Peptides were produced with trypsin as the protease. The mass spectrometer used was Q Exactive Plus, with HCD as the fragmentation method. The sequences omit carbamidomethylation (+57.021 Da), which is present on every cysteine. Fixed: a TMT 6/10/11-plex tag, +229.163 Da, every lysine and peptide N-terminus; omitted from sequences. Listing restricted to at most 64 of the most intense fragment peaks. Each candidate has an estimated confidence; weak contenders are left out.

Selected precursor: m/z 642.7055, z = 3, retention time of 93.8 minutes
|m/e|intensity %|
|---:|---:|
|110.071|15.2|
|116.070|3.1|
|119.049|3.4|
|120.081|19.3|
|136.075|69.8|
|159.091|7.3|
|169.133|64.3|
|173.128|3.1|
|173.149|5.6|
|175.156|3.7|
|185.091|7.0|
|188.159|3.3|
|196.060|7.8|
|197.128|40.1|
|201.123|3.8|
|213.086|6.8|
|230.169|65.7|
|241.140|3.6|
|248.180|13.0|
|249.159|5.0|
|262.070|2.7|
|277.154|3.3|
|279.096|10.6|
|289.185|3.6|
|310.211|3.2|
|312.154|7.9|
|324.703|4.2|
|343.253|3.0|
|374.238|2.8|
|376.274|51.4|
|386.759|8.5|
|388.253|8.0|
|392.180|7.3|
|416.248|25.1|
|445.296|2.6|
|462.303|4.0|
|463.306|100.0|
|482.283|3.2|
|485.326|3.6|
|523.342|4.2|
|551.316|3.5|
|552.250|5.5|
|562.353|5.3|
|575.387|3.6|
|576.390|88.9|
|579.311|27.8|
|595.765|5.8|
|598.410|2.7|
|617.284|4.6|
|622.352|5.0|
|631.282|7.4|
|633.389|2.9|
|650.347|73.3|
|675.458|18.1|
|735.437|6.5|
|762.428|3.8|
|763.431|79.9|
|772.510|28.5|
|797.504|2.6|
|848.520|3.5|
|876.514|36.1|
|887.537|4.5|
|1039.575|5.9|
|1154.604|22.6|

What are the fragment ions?
376.274 -> y1, 463.306 -> y2, 576.390 -> y3, 675.458 -> y4, 772.510 -> y5, 386.759 -> y5(2+), 887.537 -> y6, 416.248 -> b1, 579.311 -> b2, 650.347 -> b3, 763.431 -> b4, 876.514 -> b5, 1039.575 -> b6, 1154.604 -> b7, 445.296 -> y2-H2O, 388.253 -> a1, 551.316 -> a2, 622.352 -> a3, 735.437 -> a4, 848.520 -> a5, 169.133 -> internal PV-CO, 173.128 -> internal IS-CO, 185.091 -> internal DP-CO, 197.128 -> internal PV, 201.123 -> internal IS, 213.086 -> internal DP, 249.159 -> internal LY-CO, 277.154 -> internal LY, 279.096 -> internal YD, 310.211 -> internal PVI, 312.154 -> internal DPV, 392.180 -> internal LYD, 136.075 -> Y immonium, 159.091 -> W immonium, 230.169 -> tag ion

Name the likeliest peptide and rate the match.
  WYALLYDPVISK (confidence 0.99)

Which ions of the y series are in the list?
y1, y2, y3, y4, y5 and y6.

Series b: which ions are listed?
b1, b2, b3, b4, b5, b6 and b7.

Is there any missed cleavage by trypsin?
Count: 0.